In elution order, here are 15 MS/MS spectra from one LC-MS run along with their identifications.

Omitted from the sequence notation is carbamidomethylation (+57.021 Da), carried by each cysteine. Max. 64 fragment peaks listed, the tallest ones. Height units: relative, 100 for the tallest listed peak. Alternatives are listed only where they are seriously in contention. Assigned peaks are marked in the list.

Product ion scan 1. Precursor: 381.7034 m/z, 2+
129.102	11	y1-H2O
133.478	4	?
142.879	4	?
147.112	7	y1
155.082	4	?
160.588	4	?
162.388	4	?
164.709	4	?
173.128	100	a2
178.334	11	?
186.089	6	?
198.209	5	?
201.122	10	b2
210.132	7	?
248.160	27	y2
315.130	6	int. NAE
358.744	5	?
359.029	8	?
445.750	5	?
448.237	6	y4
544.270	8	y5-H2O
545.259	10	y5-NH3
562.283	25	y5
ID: SLNAETK (very likely)
Modified residues: none | Chemical formula: C31H55N9O13 | Protein: Small ribosomal subunit protein uS15 (rpsO, Q9KU77)

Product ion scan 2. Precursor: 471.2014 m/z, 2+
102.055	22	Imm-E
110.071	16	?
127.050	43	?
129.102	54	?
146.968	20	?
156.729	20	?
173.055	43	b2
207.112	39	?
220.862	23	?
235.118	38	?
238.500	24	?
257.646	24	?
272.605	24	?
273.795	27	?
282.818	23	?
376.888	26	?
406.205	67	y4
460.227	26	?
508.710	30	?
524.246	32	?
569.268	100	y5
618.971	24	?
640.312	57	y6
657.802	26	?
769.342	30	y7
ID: GDEAYSGSR (near certain)
Modified residues: none | Chemical formula: C37H56N12O17 | Protein: Tryptophanase (tnaA, Q9KN05)

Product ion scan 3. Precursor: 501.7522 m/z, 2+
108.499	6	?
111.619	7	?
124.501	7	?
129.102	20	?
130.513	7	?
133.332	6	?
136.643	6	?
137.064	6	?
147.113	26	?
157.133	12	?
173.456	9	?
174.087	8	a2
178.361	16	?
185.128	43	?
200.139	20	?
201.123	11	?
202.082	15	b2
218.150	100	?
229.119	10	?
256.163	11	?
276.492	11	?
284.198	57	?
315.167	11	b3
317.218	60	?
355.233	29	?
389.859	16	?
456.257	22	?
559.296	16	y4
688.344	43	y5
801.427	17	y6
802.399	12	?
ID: NSLEQQQR (very likely)
Modified residues: none | Chemical formula: C39H67N15O16 | Protein: GGDEF domain-containing protein (VC_A1082, Q9KKM1)

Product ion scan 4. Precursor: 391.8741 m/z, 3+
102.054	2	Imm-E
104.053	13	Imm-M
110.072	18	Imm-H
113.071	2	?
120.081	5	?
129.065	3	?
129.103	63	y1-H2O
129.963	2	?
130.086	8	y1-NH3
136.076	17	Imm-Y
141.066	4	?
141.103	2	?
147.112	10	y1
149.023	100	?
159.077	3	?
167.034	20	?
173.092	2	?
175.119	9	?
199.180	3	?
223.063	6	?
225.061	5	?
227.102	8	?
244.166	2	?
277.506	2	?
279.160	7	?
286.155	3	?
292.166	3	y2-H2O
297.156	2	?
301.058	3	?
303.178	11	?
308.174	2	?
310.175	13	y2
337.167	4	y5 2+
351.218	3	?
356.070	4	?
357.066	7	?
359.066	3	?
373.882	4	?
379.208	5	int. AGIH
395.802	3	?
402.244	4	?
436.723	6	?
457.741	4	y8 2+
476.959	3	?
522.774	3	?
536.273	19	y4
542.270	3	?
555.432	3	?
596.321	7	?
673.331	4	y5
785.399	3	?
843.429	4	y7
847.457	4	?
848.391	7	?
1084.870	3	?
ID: MKAGIHPEYK (near certain)
Modified residues: none | Chemical formula: C53H84N14O14S | Protein: Large ribosomal subunit protein bL31 (rpmE, Q9KNQ2)

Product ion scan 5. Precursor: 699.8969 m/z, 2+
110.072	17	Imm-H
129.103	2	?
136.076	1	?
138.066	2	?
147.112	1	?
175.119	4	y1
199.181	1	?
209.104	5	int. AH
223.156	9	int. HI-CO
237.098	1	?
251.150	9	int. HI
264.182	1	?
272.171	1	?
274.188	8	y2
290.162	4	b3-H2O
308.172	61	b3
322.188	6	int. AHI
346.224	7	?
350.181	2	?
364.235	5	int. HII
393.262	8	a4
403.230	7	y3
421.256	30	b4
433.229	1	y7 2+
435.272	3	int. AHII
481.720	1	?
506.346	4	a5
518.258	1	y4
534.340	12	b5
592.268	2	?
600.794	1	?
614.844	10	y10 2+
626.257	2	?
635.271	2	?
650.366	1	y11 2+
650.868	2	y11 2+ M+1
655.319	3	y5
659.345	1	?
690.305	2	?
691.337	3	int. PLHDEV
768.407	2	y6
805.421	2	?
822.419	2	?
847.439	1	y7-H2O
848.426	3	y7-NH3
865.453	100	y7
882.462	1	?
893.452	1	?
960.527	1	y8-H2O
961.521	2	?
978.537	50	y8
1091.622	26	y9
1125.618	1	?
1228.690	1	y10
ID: VAHIIPLHDEVR (near certain)
Modified residues: none | Chemical formula: C63H103N19O17 | Protein: NADH dehydrogenase subunit II-related protein (VC_0023, Q9KVW5)

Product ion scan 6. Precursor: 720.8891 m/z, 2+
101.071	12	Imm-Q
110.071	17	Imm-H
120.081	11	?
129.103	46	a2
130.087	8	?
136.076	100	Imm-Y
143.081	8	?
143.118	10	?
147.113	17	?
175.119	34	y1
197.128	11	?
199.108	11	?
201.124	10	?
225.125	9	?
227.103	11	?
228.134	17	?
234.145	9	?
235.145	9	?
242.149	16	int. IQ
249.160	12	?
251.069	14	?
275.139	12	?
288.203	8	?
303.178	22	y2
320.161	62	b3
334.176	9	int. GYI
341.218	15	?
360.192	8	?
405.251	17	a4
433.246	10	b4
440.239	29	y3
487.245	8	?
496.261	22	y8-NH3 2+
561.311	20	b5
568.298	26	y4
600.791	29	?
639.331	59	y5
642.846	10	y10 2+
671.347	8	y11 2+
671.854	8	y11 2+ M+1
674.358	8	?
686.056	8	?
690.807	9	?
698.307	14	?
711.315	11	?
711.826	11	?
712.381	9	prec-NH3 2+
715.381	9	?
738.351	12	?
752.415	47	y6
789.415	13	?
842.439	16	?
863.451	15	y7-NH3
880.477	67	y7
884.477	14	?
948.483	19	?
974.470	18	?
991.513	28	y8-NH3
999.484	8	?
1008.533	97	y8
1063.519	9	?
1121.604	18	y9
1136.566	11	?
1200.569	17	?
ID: VGYIQQLAQHQR (near certain)
Modified residues: none | Chemical formula: C63H101N21O18 | Protein: P-type Zn(2+) transporter (VC_1033, Q9KT72)

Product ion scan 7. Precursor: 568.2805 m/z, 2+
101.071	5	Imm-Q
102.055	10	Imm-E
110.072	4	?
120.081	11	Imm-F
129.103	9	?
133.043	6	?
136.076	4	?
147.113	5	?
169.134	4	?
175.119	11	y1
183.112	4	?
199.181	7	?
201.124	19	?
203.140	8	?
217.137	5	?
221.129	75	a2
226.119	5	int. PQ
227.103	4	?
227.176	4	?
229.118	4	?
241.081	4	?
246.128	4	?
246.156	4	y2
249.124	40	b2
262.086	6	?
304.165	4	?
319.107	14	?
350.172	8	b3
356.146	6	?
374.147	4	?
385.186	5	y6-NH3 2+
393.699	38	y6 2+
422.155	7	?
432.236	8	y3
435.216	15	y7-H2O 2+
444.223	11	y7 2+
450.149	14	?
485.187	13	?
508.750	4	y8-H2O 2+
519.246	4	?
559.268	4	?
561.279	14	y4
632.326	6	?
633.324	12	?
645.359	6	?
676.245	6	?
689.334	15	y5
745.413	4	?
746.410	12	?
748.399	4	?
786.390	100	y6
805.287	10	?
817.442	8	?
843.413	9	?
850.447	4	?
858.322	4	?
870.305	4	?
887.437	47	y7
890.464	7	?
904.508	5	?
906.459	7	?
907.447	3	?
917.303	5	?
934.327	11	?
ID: TFTPQEWAR (near certain)
Modified residues: none | Chemical formula: C52H74N14O15 | Protein: BolA/YrbA family protein (VC_2515, Q9KP61)

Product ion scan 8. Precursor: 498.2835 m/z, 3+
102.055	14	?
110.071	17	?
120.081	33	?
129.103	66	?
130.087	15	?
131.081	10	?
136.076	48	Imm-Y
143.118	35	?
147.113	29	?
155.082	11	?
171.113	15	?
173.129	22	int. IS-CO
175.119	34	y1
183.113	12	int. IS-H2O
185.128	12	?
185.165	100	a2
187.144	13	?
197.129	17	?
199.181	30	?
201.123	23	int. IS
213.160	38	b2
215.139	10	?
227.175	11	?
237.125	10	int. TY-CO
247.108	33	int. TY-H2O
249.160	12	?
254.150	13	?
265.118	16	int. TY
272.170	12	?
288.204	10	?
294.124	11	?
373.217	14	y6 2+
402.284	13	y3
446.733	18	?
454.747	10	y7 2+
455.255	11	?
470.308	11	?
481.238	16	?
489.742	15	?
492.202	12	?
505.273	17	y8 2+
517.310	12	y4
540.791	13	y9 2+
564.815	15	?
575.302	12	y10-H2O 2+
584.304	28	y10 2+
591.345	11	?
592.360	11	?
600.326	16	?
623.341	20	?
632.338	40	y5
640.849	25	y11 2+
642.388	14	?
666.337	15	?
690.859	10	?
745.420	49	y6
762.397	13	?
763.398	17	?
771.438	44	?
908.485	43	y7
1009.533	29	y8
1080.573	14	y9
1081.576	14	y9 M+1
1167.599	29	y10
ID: IVISATYIDDKVR (near certain)
Modified residues: none | Chemical formula: C67H113N17O21 | Protein: histidine kinase (VC_0622, Q9KUA1)

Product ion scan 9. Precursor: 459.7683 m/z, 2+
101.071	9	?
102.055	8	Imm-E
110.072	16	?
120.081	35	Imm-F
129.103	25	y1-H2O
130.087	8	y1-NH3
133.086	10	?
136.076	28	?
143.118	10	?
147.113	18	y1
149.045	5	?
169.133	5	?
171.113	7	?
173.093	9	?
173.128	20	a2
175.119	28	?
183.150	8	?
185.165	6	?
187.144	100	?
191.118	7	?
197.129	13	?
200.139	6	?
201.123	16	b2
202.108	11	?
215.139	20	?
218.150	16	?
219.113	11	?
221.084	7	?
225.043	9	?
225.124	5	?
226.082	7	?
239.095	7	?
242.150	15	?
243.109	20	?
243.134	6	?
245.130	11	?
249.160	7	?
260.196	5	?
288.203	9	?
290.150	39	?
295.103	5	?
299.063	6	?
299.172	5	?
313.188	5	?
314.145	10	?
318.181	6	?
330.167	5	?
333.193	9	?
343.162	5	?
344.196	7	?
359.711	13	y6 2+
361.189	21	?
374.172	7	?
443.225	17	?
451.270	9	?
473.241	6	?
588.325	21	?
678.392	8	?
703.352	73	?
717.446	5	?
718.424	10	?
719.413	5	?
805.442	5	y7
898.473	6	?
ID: ISPFEVVK (very likely)
Modified residues: none | Chemical formula: C44H71N9O12 | Protein: Probable anaerobic C4-dicarboxylate transporter DcuC (dcuC, Q9KLS6)

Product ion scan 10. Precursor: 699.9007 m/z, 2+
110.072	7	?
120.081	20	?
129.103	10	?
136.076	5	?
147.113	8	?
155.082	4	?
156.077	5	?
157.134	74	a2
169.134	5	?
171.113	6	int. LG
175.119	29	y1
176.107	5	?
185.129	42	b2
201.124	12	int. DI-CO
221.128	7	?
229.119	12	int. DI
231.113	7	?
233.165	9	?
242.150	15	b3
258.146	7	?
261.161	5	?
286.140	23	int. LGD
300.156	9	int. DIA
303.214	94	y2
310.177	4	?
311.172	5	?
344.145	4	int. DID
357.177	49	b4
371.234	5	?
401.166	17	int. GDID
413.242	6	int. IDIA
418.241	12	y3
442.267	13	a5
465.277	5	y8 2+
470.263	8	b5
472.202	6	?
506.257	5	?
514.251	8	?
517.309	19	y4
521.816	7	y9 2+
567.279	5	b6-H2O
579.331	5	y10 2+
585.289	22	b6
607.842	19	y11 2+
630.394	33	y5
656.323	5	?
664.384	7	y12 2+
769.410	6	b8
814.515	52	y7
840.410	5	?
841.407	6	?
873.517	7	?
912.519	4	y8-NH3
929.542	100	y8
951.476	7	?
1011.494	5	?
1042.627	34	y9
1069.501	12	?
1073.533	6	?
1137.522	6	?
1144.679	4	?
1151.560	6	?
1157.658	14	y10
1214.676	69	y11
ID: ALGDIDIAIVDKR (near certain)
Modified residues: none | Chemical formula: C61H107N17O20 | Protein: Ribose-phosphate pyrophosphokinase (prs, Q9KQ22)

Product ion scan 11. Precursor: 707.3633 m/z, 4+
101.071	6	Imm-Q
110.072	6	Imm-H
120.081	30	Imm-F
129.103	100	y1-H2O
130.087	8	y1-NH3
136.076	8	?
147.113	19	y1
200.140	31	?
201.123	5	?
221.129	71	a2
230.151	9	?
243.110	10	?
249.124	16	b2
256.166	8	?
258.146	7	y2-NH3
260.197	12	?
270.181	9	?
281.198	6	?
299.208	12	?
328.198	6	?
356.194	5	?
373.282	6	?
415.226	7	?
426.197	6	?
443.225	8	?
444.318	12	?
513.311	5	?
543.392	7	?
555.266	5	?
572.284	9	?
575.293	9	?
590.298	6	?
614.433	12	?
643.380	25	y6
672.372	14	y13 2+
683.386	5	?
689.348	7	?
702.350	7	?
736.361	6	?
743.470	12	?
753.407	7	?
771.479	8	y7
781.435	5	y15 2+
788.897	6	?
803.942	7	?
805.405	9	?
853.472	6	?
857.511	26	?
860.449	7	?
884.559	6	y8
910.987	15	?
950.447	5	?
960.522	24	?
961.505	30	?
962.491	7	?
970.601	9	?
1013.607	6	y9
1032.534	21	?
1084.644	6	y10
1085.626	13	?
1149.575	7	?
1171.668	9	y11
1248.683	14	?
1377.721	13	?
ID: TFTFQHLDSSTFATASAELKPATVQK (very likely)
Modified residues: none | Chemical formula: C127H196N32O41 | Protein: Outer membrane protein OmpA (VC_2213, H9L4R9)

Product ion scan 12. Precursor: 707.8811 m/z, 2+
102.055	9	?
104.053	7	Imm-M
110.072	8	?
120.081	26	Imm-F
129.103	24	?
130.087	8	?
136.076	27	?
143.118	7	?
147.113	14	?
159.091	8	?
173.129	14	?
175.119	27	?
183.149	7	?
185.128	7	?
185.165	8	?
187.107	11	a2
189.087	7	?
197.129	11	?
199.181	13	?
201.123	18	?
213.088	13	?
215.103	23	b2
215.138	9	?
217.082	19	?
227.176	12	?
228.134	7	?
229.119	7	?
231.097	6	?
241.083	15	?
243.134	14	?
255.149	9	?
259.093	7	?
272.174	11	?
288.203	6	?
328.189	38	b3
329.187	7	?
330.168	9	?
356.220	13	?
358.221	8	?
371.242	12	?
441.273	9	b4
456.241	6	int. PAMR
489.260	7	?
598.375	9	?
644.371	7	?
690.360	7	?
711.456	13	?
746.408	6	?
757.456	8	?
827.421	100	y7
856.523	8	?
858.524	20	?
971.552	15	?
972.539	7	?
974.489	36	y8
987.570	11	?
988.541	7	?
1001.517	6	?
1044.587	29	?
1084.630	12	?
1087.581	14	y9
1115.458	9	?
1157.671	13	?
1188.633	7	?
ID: DVILFPAMRPQQ (very likely)
Modified residues: none | Chemical formula: C64H103N17O17S | Protein: Lysine--tRNA ligase (lysS, Q9KU60)

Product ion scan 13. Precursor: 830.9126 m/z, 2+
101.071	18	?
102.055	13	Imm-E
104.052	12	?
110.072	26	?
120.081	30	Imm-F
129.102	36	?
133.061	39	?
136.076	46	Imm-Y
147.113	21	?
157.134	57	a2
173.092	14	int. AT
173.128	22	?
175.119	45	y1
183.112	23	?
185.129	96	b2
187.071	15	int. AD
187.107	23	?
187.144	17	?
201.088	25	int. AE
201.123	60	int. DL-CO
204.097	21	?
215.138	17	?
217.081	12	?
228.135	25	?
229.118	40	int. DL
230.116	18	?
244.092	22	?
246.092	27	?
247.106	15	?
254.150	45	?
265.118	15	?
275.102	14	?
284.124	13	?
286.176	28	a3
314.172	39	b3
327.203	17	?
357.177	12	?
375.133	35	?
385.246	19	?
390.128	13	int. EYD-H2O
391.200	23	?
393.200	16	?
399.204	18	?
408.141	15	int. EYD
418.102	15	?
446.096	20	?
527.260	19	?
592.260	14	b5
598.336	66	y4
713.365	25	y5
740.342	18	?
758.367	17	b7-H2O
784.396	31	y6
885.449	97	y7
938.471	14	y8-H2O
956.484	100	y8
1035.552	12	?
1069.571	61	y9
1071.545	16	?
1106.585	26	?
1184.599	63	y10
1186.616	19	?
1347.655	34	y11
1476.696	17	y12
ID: LAEYDLATADFYLR (near certain)
Modified residues: none | Chemical formula: C77H113N17O24 | Protein: Outer membrane protein assembly factor BamD (bamD, Q9KU21)

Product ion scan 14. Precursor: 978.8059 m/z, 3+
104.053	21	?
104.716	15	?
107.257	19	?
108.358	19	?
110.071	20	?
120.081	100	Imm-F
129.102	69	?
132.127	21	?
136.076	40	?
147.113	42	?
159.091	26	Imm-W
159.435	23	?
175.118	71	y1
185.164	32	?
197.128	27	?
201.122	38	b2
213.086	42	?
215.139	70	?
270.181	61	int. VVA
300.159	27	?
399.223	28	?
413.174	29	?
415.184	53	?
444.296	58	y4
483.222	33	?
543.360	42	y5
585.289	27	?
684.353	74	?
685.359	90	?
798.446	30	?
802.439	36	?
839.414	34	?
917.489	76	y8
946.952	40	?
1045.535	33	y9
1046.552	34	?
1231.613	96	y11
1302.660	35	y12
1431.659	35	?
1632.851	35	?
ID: ISWNDVESPSQFLEAGEQDCVVAVVR (very likely)
Modified residues: only the fixed ones | Chemical formula: C127H196N34O44S | Protein: Chemotaxis protein CheV (VC_1602, Q9KRN4)

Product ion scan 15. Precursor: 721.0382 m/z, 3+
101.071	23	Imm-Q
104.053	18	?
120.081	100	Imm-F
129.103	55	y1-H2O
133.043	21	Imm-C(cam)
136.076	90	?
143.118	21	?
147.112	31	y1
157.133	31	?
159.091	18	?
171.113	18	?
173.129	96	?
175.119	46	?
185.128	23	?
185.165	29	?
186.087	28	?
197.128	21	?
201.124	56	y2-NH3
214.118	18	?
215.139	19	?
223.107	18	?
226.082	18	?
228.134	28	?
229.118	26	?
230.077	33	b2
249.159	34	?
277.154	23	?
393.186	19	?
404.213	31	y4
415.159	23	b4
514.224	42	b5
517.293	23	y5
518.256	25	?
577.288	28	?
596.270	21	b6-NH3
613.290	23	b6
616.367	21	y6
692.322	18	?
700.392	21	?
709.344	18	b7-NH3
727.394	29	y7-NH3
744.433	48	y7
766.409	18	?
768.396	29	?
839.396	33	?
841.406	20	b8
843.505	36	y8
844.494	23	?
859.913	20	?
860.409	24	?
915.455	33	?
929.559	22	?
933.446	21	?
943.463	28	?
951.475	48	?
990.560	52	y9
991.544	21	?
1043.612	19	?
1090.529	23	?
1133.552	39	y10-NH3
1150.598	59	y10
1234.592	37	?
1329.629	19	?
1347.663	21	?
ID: DNANVVIDAVCFVQVIDAAK (near certain)
Modified residues: only the fixed ones | Chemical formula: C94H153N25O31S | Protein: Protein QmcA (VC_0976, Q9KTC6)

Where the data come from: Species of origin: Vibrio cholerae O1 biovar El Tor str. N16961. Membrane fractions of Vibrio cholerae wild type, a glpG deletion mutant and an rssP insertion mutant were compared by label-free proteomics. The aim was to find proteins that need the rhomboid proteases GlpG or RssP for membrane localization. Sample conditions: strain: N16961; material: membrane fraction; fraction: gel band 10. The digestion used trypsin. Instrument = Orbitrap Fusion Lumos.